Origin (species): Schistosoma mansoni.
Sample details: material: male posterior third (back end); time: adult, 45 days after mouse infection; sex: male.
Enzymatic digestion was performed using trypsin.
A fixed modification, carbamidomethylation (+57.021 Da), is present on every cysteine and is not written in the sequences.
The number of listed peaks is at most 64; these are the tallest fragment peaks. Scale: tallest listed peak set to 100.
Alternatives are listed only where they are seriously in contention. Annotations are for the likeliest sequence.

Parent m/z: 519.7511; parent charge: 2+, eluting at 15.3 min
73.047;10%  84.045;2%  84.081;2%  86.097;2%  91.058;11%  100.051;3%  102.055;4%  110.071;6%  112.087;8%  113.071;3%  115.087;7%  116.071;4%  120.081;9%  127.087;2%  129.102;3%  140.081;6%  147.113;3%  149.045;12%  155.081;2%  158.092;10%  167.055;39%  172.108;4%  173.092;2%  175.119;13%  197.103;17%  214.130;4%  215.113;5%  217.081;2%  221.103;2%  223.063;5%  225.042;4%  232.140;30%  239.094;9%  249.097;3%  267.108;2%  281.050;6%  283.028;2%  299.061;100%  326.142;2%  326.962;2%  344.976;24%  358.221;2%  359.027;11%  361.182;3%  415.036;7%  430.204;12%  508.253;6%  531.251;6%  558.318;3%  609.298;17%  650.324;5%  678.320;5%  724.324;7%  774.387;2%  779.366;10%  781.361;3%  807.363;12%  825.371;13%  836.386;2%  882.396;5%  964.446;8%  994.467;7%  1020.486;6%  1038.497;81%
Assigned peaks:
imm. E-H2O 84.045
imm. E 102.055
imm. R-NH3 112.087
imm. F 120.081
y1-NH3 158.092
y1 175.119
b2-NH3 197.103
b2 214.130
y2-NH3 215.113
y2 232.140
y3 361.182
b4 430.204
y4 508.253
b5 531.251
y5 609.298
a6 650.324
b6 678.320
y6 724.324
a7 779.366
b7 807.363
y7 825.371
y8-NH3 964.446
precursor 1038.497
First choice: GRTDTFEGR
Est. probability: 0.99
Elemental formula: C42H67N15O16; Error: -1.3 ppm; Explained intensity: 46%; Bonds covered: 7 of 8; Stretches of unproven order: G1-R2